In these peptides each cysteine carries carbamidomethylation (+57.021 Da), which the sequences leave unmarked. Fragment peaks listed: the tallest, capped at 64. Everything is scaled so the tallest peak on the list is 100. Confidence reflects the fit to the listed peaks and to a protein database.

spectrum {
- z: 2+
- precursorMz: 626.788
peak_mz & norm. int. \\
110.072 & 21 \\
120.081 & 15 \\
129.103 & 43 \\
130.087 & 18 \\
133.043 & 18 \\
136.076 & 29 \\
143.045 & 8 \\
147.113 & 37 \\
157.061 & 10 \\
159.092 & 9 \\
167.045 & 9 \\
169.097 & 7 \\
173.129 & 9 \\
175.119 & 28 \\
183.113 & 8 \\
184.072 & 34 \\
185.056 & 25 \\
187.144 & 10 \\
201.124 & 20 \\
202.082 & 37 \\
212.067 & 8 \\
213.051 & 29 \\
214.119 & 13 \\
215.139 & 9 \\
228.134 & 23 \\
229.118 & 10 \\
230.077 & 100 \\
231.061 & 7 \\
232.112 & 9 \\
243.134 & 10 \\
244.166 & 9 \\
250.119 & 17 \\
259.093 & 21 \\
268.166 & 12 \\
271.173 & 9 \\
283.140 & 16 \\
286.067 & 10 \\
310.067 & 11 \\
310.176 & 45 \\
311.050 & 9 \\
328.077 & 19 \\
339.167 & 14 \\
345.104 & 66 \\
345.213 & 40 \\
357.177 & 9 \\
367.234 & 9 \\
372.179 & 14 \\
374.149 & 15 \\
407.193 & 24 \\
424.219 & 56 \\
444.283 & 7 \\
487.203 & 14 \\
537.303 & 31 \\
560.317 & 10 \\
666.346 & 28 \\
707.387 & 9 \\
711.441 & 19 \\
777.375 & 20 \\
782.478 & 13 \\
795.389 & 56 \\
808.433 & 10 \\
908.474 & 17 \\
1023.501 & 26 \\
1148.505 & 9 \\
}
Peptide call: NDDIEEINYK
Assignment confidence: 99%
Alternatives: none close
Modified residues: none
Molecular formula: C53H81N13O22
Calculated monoisotopic mass: 1251.5619 Da
Intensity explained: 64%
Neutral mass: 1251.561 Da
Fragment annotation:
y1-18: 129.103
y1-17: 130.087
immonium Y: 136.076
y1: 147.113
int(DI-28): 201.124
a2: 202.082
b2-18: 212.067
b2-17: 213.051
int(IE-28): 215.139
int(IN): 228.134
int(DI): 229.118
b2: 230.077
int(DD): 231.061
int(IE): 243.134
int(EE): 259.093
y2: 310.176
b3-17: 328.077
int(EIN-18): 339.167
b3: 345.104
int(EIN): 357.177
int(IEE): 372.179
y3-17: 407.193
y3: 424.219
int(DIEE): 487.203
y4: 537.303
y5: 666.346
y6-18: 777.375
y6: 795.389
y7: 908.474
y8: 1023.501

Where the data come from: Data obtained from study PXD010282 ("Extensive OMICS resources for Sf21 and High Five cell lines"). Species listed for the study: Spodoptera frugiperda and Trichoplusia ni. Enzyme used for proteolysis: trypsin. Note that fragments of known charge are reported as if singly charged.